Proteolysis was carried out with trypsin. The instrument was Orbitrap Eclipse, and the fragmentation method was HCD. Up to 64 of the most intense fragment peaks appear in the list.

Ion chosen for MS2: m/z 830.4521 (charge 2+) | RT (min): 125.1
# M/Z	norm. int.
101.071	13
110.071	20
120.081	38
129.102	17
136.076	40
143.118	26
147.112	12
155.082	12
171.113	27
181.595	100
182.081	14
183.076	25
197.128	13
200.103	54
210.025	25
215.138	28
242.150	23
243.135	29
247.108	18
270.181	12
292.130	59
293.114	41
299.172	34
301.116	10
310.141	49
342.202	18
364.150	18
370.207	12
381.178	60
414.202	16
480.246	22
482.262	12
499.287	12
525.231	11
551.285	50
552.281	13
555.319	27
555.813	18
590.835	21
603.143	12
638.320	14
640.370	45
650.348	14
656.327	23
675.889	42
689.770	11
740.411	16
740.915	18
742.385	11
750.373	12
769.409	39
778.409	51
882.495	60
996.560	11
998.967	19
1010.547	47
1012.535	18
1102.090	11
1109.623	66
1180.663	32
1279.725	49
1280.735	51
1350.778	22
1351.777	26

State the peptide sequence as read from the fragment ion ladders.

The neutral mass calculated from the precursor m/z 830.4521 and charge 2+ is 1658.890 Da.

y ladder, read from the C-terminal end, beginning with water plus a proton (19.018):
y1 182.081: +163.063 = Y
y2 310.141: +128.060 = Q
y3 381.178: +71.037 = A
y4 480.246: +99.068 = V
y5 551.285: +71.039 = A
y6 650.348: +99.063 = V
y7 778.409: +128.061 = Q
Mass difference, last y ion to MH+: 881.49 = a gap, not read here

Series: b; read from: N-terminus; start: a proton (1.007):
b2 243.135: +242.128 = possibly E + L/I, or K + N
b? 656.327: +413.192 = a gap, not read here
b? 769.409: +113.082 = L/I
b? 882.495: +113.086 = L/I
b? 1010.547: +128.052 = Q
b? 1109.623: +99.076 = V
b? 1180.663: +71.040 = A
b? 1279.725: +99.062 = V
b? 1350.778: +71.053 = A
Beyond the last b ion, up to the whole peptide (MH+, less water): 291.11 = possibly Q + Y

The steps fix [gap 242.128][gap 413.192]LLQVAVAQY, where a mass stands for residues that they leave open. Mass does not tell L from I, so L stands for either.

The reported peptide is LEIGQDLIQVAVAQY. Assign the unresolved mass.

242.128: LE, 242.127 by calculation
413.192: IGQD, 413.191 by calculation
Calculated mass 1658.888 Da; observed 1658.890 Da.

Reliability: 0.99
Annotation: 101.071 (immonium Q), 136.076 (immonium Y), 143.118 (internal-IG-28), 171.113 (internal-IG), 182.081 (y(1)), 200.103 (internal-AQ), 215.138 (a(2)), 242.150 (internal-IQ), 243.135 (b(2)), 270.181 (internal-VAV), 292.130 (y(2)-18), 293.114 (y(2)-17), 299.172 (internal-IGQ), 301.116 (internal-GQD), 310.141 (y(2)), 342.202 (internal-DLI), 364.150 (y(3)-17), 370.207 (internal-AVAQ), 381.178 (y(3)), 414.202 (internal-IGQD), 480.246 (y(4)), 551.285 (y(5)), 638.320 (b(6)-18), 650.348 (y(6)), 656.327 (b(6)), 769.409 (b(7)), 778.409 (y(7)), 882.495 (b(8)), 1010.547 (b(9)), 1109.623 (b(10)), 1180.663 (b(11)), 1279.725 (b(12)), 1280.735 (b(12) isotope), 1350.778 (b(13)), 1351.777 (b(13) isotope)